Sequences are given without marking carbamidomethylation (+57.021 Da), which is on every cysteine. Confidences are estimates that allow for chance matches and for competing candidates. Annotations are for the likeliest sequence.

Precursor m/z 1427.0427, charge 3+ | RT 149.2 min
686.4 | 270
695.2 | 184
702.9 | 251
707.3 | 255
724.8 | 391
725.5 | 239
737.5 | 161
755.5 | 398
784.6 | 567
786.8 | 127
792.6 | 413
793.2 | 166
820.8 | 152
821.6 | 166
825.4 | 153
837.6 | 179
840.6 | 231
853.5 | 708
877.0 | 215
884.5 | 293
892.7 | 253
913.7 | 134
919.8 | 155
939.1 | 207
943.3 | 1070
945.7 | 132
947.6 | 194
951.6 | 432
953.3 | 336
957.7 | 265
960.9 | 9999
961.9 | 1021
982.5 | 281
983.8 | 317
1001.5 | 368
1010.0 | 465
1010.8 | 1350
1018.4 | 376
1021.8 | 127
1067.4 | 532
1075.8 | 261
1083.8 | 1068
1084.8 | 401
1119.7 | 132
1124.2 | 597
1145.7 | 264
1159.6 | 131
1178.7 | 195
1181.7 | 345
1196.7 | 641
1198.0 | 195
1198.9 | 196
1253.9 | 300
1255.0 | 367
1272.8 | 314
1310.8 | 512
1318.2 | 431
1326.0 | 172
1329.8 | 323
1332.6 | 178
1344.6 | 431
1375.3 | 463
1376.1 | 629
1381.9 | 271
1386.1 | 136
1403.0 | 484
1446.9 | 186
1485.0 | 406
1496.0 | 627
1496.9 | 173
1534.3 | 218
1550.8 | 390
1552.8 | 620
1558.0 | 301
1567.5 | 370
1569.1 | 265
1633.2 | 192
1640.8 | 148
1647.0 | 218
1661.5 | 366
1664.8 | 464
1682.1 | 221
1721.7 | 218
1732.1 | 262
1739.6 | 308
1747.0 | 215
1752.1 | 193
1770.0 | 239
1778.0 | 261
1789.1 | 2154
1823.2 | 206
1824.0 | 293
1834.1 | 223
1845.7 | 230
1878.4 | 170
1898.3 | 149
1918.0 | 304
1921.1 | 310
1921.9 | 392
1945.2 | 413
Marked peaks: y7 853.5, y9 1083.8, y10 1196.7, y16 1823.2, y26++ 1496.0, b12 1403.0, b11-NH3 1272.8, y17++ or b16++ 960.9, y9 M+1 1084.8
Best match: LFNDTITNQELLELDCDILVPAAIENQITEENAHNIR (confidence 90%)
Modified residues: only the fixed ones
Elemental formula: C184H296N50O65S
Calculated monoisotopic mass: 4278.1114 Da
Precursor error: -1.2 ppm
Bond coverage: 6 of 36
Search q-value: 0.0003
Species: Bacillus subtilis
Precursor neutral mass: 4278.106 Da
Stretches of unproven order: L1-L11, E13-P21, A22-Q27, T29-E30, E31-R37

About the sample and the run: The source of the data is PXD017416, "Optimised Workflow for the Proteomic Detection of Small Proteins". Sample source (organism): Bacillus subtilis subsp. subtilis str. 168. Recorded for this sample: strain: 168 trp+; material: cells; extract: trypsin digest; method: LTQ Orbitrap Elite, CID. Cleavage enzyme: trypsin. Method used for fragmentation: CID. Fragment m/z values are accurate only to about 0.5.